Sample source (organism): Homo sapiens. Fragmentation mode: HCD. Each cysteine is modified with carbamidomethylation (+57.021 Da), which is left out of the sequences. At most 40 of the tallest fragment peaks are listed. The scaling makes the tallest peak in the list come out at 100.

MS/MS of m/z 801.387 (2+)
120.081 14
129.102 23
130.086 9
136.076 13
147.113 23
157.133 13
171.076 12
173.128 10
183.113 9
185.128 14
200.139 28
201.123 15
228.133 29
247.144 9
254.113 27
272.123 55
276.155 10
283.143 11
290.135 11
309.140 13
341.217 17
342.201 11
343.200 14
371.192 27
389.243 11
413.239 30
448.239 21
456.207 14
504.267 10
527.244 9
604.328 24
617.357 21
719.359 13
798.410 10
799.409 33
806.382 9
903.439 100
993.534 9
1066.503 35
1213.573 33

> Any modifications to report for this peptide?
Nope.

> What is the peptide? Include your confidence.
TSTVFYPSDGVATEK
Chance of being right: 99%

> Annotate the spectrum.
* 120.081 = imm F
* 129.102 = y1-H2O
* 130.086 = y1-NH3
* 136.076 = imm Y
* 147.113 = y1
* 171.076 = b2-H2O
* 173.128 = internal-TV-CO
* 183.113 = internal-TV-H2O
* 201.123 = internal-TV
* 228.133 = internal-GVA
* 247.144 = internal-VF
* 272.123 = b3-H2O
* 276.155 = y2
* 290.135 = b3
* 371.192 = b4-H2O
* 448.239 = y4
* 456.207 = internal-PSDGV
* 527.244 = internal-PSDGVA
* 604.328 = y6
* 719.359 = y7
* 806.382 = y8
* 903.439 = y9
* 1066.503 = y10
* 1213.573 = y11

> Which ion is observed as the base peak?
The signal at m/z 903.439 is annotated y9: the last 9 residues (PSDGVATEK), charge 1+.

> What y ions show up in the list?
y1, y2, y4, y6, y7, y8, y9, y10 and y11.